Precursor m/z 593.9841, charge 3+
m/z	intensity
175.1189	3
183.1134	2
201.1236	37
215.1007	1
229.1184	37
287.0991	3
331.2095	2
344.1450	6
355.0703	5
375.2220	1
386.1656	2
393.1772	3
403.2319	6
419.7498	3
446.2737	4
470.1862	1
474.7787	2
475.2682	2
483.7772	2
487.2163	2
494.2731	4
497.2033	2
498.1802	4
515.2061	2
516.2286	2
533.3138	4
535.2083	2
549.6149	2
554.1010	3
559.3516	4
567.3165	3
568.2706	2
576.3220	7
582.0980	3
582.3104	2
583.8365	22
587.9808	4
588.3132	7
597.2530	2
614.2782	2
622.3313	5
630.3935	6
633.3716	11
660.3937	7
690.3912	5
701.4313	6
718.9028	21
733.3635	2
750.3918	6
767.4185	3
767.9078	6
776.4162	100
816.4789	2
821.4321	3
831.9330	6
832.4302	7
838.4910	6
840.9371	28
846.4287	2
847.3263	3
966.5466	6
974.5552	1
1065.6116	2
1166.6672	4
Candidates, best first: {"VEDGNVTVQHAALSALR": 0.99}
Mods: none; Calculated mass: 1778.9275 Da; Error: +1.7 ppm; Matched intensity: 81%; Bonds covered: 14 of 16; Protein match: Rap1 GTPase-GDP dissociation stimulator 1 (RAP1GDS1, P52306); Organism: Homo sapiens; Order not fixed by the main ion series: S14-L16
Assigned peaks:
y1: 175.1189
a2: 201.1236
b2: 229.1184
int. DGN: 287.0991
b3: 344.1450
int. DGNV: 386.1656
y8^2: 419.7498
y4: 446.2737
y9-17^2: 475.2682
y9^2: 483.7772
a5: 487.2163
b5-18: 497.2033
b5-17: 498.1802
b5: 515.2061
y10^2: 533.3138
y5: 559.3516
y11^2: 583.8365
precursor-18^3: 587.9808
precursor-17^3: 588.3132
b6-17: 597.2530
b6: 614.2782
y6: 630.3935
y12^2: 633.3716
y13^2: 690.3912
y7: 701.4313
y14^2: 718.9028
y15-17^2: 767.9078
y15^2: 776.4162
y16-18^2: 831.9330
y16-17^2: 832.4302
y8: 838.4910
y16^2: 840.9371
y9: 966.5466
y10: 1065.6116
y11: 1166.6672

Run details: Sample species: Homo sapiens. Acquired with HCD fragmentation.